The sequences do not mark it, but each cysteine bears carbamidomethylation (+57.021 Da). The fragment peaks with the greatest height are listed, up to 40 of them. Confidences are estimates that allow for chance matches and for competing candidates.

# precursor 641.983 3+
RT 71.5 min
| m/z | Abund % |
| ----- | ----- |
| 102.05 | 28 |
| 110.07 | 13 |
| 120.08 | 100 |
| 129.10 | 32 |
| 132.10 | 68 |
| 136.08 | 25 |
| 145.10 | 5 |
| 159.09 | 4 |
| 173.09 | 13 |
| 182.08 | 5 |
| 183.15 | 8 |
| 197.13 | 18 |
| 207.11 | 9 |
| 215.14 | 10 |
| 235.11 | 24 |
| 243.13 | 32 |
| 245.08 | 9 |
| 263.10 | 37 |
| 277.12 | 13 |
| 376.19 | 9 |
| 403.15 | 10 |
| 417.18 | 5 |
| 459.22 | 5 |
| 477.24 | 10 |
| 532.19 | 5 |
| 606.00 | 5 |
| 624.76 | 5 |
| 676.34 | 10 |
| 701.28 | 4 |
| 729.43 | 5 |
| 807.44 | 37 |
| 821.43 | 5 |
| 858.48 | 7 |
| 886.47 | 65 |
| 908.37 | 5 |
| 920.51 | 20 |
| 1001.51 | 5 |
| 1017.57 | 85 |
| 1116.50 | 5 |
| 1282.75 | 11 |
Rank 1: FDITADDEPLGRVSFEL 0.90
Chemical formula: C86H130N20O30
Theoretical neutral mass: 1922.9262 Da
Explained intensity: 69%
Backbone bonds with an ion: 7 of 16
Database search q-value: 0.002
From protein: Peptidyl-prolyl cis-trans isomerase A (Ppia, P17742)
Order not shown by the fragments: F1-D2, A5-E8, G11-E16
Interpreted peaks: {"imm E": 102.05, "imm F": 120.08, "y1": 132.10, "TA-CO internal": 145.10, "TA internal": 173.09, "IT-H2O internal": 197.13, "IT internal": 215.14, "a2": 235.11, "y2-H2O": 243.13, "DE internal": 245.08, "b2": 263.10, "FE internal": 277.12, "b3": 376.19, "TADD internal": 403.15, "b4-H2O": 459.22, "b4": 477.24, "y7": 807.44, "y8": 920.51, "y9": 1017.57}

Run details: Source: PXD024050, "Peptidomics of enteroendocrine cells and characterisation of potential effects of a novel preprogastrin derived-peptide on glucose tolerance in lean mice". Sample from Mus musculus. No protease step here; the peptides were measured undigested. The experiment used Q Exactive as its mass spectrometer.